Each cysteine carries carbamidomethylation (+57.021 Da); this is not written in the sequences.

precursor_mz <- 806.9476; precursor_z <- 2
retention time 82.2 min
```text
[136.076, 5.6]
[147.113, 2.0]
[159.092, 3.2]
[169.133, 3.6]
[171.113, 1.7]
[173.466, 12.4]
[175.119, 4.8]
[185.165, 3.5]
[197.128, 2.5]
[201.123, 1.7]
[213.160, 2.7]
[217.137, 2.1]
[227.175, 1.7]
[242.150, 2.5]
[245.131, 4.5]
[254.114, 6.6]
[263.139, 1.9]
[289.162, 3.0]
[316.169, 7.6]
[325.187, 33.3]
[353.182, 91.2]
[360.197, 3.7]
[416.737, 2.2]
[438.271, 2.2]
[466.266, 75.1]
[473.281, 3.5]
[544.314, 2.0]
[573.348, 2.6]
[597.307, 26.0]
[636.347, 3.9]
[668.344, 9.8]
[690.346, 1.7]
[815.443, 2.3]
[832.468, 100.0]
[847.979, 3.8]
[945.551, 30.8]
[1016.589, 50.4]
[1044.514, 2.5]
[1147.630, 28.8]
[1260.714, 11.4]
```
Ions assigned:
* 175.119 = y1
* 289.162 = y3
* 360.197 = y4
* 473.281 = y5
* 636.347 = y6
* 832.468 = y8
* 416.737 = y8++
* 945.551 = y9
* 1016.589 = y10
* 1147.630 = y11
* 1260.714 = y12
* 254.114 = b3
* 353.182 = b4
* 466.266 = b5
* 597.307 = b6
* 668.344 = b7
* 815.443 = y8-NH3
* 325.187 = a4
* 438.271 = a5
* 169.133 = int PV-CO
* 185.165 = int VL-CO
* 197.128 = int PV
* 213.160 = int VL
* 217.137 = int LM-CO
* 242.150 = int LAG
* 245.131 = int LM
* 263.139 = int VY
* 316.169 = int LMA
* 544.314 = int PVYLA
* 136.076 = Y immonium
Sequences that fit:
- VN[-17.0265]GVLMALPVYLAGGR (fair)
Neutral mass: 1611.881 Da

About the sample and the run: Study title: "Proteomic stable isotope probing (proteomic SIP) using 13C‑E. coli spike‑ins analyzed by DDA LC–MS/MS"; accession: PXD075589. Sample conditions: organism: mouse gut microbiome with Escherichia coli spike-in; material: feces peptides spiked with E. coli peptides; treatment: 13C-labeled E. coli peptide spike-in; dose: 2 atom% 13C. Proteins were subjected to digestion with trypsin. Precursors were fragmented using HCD; instrument: Orbitrap Fusion.